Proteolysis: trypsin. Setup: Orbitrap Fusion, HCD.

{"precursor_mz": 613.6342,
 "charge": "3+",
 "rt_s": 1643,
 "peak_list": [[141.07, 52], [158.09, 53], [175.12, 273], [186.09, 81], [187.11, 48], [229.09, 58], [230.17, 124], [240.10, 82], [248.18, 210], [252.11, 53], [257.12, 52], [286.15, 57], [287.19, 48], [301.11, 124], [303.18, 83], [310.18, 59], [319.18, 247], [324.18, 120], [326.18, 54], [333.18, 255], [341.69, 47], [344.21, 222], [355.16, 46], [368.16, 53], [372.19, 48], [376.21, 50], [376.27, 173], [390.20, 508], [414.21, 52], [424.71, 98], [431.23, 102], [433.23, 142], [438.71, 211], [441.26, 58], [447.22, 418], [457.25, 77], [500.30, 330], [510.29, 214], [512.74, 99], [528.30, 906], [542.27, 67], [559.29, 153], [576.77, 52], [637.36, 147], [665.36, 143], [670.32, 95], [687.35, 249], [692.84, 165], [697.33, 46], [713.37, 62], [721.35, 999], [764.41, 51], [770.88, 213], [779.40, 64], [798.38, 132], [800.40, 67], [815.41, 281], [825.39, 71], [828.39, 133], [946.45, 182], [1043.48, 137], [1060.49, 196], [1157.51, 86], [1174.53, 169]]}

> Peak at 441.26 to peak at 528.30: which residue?
The gap comes to 87.04. The residue that fits is serine (S), residue mass 87.03.

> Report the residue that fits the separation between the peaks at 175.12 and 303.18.
Gap: 128.06 | Match: glutamine (Q) | Residue mass: 128.06

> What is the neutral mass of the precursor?
1837.881 Da. Working: subtract the proton mass 1.00728 from the m/z, then multiply by 3.

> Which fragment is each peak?
y1 175.12, y2 303.18, y3 431.23, y4 559.29, y5 687.35, y6 815.41, y7 946.45, y8 1060.49, y9 1174.53, b1 287.19, b2 344.21, b3 441.26, b4 528.30, b5 665.36, b5++ 333.18, b6 779.40, b6++ 390.20, b7++ 447.22, b8++ 512.74, b9++ 576.77, y1-NH3 158.09, y2-NH3 286.15, y3-NH3 414.21, y4-NH3 542.27, y5-NH3 670.32, y6-NH3 798.38, y9-NH3 1157.51, b4-H2O 510.29, b5-H2O++ 324.18, b7-NH3++ 438.71, a4 500.30, a5 637.36, int NN 229.09, int HN 252.11, int QQ 257.12, whole tag 230.17

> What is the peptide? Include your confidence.
[+229.1629]-GGPSHNNMQQQQQR
Confidence in the match: high, 99%